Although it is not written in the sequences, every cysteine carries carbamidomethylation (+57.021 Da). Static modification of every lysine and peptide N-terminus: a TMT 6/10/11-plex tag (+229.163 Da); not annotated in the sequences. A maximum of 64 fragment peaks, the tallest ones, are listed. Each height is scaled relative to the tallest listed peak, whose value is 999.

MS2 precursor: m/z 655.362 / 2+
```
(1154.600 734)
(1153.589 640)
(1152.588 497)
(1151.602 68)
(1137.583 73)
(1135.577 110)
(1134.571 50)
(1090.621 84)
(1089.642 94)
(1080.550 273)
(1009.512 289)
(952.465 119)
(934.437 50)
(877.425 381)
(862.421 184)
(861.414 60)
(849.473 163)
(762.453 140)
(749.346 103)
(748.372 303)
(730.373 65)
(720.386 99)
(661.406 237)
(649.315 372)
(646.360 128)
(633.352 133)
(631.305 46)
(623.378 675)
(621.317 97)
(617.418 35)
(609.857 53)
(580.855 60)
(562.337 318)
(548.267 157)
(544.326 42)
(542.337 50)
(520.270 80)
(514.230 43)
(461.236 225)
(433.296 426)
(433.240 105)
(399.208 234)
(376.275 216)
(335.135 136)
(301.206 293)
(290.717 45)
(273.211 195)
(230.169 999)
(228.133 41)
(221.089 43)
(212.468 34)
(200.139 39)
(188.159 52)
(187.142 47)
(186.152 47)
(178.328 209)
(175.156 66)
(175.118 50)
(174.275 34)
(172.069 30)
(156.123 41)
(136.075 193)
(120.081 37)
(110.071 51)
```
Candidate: ACSTVEGK [99%]
Modified residues: only the fixed ones | Formula: C49[13C]8H98N12[15N]2O18S | Bonds covered: 7 of 7 | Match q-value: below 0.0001 | Protein: BRCA1-A complex subunit RAP80 (UIMC1, Q96RL1) | Location: 600-607 | Residues the ladder does not order: none
Peak annotations: intact tag = 230.17 | a1 = 273.21 | b1 = 301.21 | y1 = 376.28 | a2 = 433.24 | y2 = 433.30 | b2 = 461.24 | a3 = 520.27 | y3-H2O = 544.33 | b3 = 548.27 | y3 = 562.34 | a4 = 621.32 | b4-H2O = 631.31 | p-H2O^2+ = 646.36 | b4 = 649.32 | y4 = 661.41 | b5-H2O = 730.37 | y5 = 762.45 | b6 = 877.43 | b7 = 934.44 | y7 = 1009.51

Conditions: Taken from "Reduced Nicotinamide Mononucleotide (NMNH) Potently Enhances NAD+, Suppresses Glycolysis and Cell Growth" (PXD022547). organism=Homo sapiens. Recorded for this sample: material: cultured cells. The protease used was trypsin. Instrument: Orbitrap Fusion Lumos, HCD.